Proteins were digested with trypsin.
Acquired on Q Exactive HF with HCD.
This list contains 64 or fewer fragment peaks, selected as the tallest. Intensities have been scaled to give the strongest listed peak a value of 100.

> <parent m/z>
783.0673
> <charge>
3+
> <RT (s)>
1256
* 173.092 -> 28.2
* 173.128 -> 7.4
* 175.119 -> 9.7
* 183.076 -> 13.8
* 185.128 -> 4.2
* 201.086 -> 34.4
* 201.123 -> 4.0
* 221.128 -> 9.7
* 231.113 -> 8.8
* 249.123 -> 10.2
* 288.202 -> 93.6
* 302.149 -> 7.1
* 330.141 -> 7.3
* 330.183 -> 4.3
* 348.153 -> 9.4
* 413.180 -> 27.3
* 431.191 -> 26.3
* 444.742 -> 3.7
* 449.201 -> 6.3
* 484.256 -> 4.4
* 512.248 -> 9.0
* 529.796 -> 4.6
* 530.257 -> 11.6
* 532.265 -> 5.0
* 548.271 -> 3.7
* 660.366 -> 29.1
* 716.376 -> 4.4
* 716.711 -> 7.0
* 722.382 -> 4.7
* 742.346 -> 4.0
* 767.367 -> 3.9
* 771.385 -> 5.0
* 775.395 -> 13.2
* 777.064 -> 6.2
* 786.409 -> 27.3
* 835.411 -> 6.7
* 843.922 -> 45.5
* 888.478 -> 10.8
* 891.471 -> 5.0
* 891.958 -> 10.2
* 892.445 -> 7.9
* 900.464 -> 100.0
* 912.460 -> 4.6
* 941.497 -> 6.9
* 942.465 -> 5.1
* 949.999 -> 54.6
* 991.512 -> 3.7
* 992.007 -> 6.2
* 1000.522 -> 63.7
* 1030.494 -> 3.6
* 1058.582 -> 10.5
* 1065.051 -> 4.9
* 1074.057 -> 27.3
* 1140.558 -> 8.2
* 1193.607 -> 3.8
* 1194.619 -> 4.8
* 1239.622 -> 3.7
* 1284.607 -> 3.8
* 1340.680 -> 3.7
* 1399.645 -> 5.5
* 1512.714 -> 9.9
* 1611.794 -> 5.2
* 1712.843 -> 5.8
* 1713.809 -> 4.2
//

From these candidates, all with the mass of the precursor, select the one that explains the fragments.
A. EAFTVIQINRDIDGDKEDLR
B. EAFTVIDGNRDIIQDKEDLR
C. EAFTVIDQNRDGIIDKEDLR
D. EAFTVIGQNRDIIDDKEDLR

The answer is C, EAFTVIDQNRDGIIDKEDLR.

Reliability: very high, 99%
Annotation:
- 175.119: y1
- 288.202: y2
- 660.366: y5
- 775.395: y6
- 888.478: y7
- 444.742: y7++
- 1058.582: y9
- 529.796: y9++
- 722.382: y12++
- 786.409: y13++
- 843.922: y14++
- 900.464: y15++
- 949.999: y16++
- 1000.522: y17++
- 1074.057: y18++
- 716.376: y18+++
- 201.086: b2
- 348.153: b3
- 449.201: b4
- 548.271: b5
- 1030.494: b18++
- 891.958: y15-NH3++
- 991.512: y17-H2O++
- 992.007: y17-NH3++
- 1065.051: y18-H2O++
- 183.076: b2-H2O
- 330.141: b3-H2O
- 431.191: b4-H2O
- 530.257: b5-H2O
- 835.411: b15-H2O++
- 173.092: a2
- 777.064: prec-H2O+++
- 173.128: internal TV-CO
- 201.123: internal TV
- 221.128: internal FT-CO
- 231.113: internal FT-H2O
- 249.123: internal FT
- 716.711: y18+++ M+1